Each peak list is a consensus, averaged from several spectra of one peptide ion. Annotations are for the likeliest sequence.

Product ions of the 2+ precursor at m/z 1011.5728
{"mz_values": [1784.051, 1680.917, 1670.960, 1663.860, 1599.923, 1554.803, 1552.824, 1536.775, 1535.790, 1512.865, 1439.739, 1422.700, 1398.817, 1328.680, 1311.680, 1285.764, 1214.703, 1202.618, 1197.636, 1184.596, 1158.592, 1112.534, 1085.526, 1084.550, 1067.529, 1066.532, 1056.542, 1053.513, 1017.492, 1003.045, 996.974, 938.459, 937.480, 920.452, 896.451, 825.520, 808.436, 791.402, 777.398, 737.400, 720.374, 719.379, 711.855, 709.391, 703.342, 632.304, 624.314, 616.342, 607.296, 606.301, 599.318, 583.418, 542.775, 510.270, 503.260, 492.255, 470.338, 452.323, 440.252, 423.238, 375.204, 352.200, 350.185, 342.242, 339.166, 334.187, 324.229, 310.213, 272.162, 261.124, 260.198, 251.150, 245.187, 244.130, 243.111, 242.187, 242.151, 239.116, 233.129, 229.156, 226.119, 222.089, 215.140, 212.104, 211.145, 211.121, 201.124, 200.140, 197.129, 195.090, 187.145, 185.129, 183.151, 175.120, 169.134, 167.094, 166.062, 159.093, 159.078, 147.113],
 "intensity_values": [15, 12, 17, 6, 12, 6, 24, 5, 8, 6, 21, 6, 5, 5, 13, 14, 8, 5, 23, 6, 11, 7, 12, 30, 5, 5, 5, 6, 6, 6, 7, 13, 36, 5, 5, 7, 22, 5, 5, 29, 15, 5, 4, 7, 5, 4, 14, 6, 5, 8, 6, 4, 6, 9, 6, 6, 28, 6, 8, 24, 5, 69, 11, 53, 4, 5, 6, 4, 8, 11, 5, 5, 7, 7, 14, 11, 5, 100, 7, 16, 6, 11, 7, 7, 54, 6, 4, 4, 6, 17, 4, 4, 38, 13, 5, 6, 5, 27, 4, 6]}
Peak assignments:
  245.187 y2
  342.242 y3
  470.338 y4
  583.418 y5
  825.520 y7
  1285.764 y11
  1599.923 y14
  1670.960 y15
  1784.051 y16
  239.116 b2
  352.200 b3
  423.238 b4
  510.270 b5
  624.314 b6
  737.400 b7
  808.436 b8
  937.480 b9
  1084.550 b10
  542.775 b10^2+
  1197.636 b11
  599.318 b11^2+
  1311.680 b12
  1439.739 b13
  720.374 b13^2+
  1552.824 b14
  1680.917 b15
  324.229 y3-H2O
  452.323 y4-H2O
  334.187 b3-H2O
  492.255 b5-H2O
  606.301 b6-H2O
  920.452 b9-NH3
  1066.532 b10-H2O
  1067.529 b10-NH3
  1422.700 b13-NH3
  711.855 b13-NH3^2+
  1535.790 b14-NH3
  211.121 a2
  1056.542 a10
  159.078 int. AS
  183.151 int. PL-CO
  185.129 int. LA
  211.145 int. PL
  242.151 int. QL
  242.187 int. LK
  243.111 int. NQ
  251.150 int. HL
  272.162 int. LAS
  375.204 int. FLN
  503.260 int. FLNQ
  607.296 b6-H2O iso1
  1536.775 b14-NH3 iso1
Peptide call: THLASNLAEFLNQLKPLL - confident, 99%
Mods: none | Protein: Protein Syd (syd, P0A8U0) | Location: 164-181 | Taxon: Escherichia coli

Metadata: In terms of species, the sample is from Escherichia coli. Method used for fragmentation: HCD.